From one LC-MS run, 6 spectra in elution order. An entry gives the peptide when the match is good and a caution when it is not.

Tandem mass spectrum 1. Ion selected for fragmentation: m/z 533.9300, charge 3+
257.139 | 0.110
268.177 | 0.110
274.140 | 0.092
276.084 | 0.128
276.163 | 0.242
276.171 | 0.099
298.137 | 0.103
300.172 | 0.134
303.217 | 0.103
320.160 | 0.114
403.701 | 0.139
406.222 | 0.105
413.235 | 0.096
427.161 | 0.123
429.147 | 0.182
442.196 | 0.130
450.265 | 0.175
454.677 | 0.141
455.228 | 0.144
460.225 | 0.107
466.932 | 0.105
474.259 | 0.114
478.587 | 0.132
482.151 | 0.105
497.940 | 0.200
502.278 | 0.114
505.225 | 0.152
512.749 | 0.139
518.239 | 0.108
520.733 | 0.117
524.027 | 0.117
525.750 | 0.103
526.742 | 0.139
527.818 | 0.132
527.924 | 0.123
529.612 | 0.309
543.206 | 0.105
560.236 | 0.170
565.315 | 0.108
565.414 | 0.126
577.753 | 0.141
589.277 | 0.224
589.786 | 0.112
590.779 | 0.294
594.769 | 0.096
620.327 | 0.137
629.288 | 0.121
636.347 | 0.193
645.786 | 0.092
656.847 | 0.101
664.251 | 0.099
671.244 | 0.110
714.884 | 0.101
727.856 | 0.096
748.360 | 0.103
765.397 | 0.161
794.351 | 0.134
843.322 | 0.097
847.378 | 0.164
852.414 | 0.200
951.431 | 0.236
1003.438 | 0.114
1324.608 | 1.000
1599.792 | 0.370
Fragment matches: y2 303.217; y4 565.315; y5 636.347; y6 765.397; y7 852.414; y10 2+ 589.277; y11 1324.608; b2 276.171; b6 748.360; b9 2+ 518.239; p-H2O 3+ 527.924
Call: FKFHGMSEADFKR
Reliability: 99%
Mass error: +1.1 ppm
From protein: Ubiquinol oxidase subunit 2 (qoxA, A0A0H3C994)
Protein's organism: Caulobacter vibrioides

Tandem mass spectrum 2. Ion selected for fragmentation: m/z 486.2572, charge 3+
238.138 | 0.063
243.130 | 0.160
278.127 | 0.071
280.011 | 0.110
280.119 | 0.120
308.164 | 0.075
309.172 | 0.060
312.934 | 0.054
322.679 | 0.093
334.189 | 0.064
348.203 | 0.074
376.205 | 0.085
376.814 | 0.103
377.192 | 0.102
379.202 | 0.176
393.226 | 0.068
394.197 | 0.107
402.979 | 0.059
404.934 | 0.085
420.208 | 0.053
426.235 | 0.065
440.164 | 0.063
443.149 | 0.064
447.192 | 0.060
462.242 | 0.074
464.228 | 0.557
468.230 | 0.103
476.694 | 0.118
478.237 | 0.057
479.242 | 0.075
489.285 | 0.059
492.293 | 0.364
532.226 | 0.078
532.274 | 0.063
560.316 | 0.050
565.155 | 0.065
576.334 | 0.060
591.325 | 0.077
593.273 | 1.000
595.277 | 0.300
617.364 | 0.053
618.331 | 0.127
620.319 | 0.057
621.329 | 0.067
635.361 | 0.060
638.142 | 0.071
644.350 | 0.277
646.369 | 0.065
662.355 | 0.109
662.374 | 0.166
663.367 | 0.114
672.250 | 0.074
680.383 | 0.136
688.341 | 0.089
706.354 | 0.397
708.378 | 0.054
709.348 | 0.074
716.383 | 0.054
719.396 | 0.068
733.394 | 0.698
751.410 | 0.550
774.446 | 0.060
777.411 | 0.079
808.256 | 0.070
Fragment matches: y4 464.228; y5 593.273; y6 706.354; b4 379.202; b5 492.293; b7 680.383; b8 751.410; b8 2+ 376.205; y6-H2O 688.341; b7-H2O 662.355; b8-H2O 733.394; internal HAAI 393.226
Call: VHAAITSAIEGMTR
Reliability: 90%
Mass error: -0.4 ppm
From protein: EcsC family protein (CCNA_01786, A0A0H3CAB3)
Protein's organism: Caulobacter vibrioides

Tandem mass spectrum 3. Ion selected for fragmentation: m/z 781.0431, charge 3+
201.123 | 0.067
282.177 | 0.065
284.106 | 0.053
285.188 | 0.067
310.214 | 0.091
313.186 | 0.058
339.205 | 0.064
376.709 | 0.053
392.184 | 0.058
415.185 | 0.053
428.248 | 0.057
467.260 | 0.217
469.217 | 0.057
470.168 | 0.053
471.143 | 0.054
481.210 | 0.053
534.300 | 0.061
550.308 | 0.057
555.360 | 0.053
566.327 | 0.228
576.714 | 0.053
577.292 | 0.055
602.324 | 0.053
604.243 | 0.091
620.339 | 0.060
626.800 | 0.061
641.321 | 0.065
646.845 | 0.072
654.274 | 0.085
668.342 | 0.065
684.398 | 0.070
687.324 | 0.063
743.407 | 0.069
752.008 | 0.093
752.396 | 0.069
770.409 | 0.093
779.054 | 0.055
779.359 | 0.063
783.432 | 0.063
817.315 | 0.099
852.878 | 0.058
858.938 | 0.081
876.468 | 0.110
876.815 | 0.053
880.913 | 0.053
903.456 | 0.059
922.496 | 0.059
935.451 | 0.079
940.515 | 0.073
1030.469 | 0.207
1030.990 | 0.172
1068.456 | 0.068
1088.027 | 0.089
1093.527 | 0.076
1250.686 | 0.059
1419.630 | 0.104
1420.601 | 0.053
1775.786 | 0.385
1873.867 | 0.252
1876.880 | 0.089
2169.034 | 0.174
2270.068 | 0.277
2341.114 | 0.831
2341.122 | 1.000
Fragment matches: y8 2+ 481.210; y10 2+ 604.243; y12 1419.630; y15 2+ 852.878; y16 1775.786; y19 2+ 1030.469; y21 2270.068; b3 282.177; b4 339.205; b5 467.260; b6 566.327; b8 752.396; b10 922.496; b7-NH3 620.339; p 2341.114
Call: APLGQVADAVIVDMHC(+57.02)EATSEK
Reliability: 90%
Mass error: -0.6 ppm
From protein: Metallophosphatase domain protein (CCNA_03353, A0A0H3CEN8)
Protein's organism: Caulobacter vibrioides

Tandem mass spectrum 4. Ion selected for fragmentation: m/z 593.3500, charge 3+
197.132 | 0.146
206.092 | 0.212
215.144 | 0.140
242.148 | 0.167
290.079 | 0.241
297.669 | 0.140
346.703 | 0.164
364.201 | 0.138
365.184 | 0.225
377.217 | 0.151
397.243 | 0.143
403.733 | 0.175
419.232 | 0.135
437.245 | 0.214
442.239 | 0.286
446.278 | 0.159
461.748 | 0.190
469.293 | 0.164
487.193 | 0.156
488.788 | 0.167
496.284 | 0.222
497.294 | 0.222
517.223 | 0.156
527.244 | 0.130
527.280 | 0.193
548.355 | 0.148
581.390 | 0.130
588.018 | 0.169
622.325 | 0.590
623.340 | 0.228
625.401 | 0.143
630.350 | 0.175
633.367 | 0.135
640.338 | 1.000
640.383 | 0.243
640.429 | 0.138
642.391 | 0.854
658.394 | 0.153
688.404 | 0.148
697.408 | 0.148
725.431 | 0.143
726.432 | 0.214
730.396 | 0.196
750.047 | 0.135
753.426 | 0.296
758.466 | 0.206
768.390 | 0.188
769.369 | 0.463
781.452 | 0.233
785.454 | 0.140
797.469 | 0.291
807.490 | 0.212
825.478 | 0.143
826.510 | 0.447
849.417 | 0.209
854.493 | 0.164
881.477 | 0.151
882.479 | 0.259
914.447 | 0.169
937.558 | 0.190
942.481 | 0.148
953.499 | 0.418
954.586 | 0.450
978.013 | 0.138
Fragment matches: y3 446.278; y5 642.391; y7 826.510; y8 954.586; b4 442.239; b6 640.338; b7 753.426; b7 2+ 377.217; y8-NH3 937.558; b6-H2O 622.325; b8-H2O 2+ 403.733; a7 725.431
Call: TRPSPTLAQALPVWLK
Reliability: 90%
Mass error: +1.8 ppm
From protein: Chromate transport protein (CCNA_01153, A0A0H3C790)
Protein's organism: Caulobacter vibrioides

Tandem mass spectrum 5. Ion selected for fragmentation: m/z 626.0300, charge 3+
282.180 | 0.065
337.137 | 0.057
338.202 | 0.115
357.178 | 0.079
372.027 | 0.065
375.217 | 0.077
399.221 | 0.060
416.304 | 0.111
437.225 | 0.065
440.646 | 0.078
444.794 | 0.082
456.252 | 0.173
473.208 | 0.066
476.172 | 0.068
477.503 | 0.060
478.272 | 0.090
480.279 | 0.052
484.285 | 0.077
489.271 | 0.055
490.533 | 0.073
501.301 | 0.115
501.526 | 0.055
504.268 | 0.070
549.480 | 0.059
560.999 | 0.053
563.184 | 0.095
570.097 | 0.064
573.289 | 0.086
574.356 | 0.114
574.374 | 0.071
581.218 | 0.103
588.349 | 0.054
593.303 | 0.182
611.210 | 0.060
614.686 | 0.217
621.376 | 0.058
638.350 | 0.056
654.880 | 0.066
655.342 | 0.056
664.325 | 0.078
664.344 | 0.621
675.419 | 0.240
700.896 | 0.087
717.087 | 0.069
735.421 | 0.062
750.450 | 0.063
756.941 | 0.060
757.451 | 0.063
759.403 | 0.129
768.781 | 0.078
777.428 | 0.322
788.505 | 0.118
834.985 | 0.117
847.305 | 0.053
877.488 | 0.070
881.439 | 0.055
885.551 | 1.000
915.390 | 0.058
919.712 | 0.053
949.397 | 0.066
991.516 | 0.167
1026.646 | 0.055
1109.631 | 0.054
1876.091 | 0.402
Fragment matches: y3 416.304; y5 574.374; y6 675.419; y7 788.505; y8 885.551; b5 478.272; b6 593.303; b7 664.344; b8 777.428; b10 991.516; b8-H2O 759.403
Call: AHGVIDAIVDPLTSALKR
Reliability: 99%
Mass error: +5.5 ppm
From protein: Arginine biosynthesis bifunctional protein ArgJ (argJ, A0A0H3CE38)
Protein's organism: Caulobacter vibrioides

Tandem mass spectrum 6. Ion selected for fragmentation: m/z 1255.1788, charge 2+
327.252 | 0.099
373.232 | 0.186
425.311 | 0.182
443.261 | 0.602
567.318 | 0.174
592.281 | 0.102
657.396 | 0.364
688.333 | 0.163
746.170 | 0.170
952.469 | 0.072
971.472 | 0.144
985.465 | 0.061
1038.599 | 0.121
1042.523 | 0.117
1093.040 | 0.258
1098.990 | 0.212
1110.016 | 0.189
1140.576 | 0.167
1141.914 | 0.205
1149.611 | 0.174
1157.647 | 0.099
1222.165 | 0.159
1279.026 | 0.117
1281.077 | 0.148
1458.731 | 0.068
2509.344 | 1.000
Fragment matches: y5 443.261; y7 657.396; b4 425.311; b11 1140.576; b9-H2O 952.469; p 2509.344
Call: IVLVDDDAEAVNVVTAEVTLAPGAK
Reliability: 60%
Other candidates: none of these (40%)

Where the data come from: Sampled organism(s): Caulobacter vibrioides NA1000. The proteins were cleaved with trypsin. The instrument used was timsTOF Pro.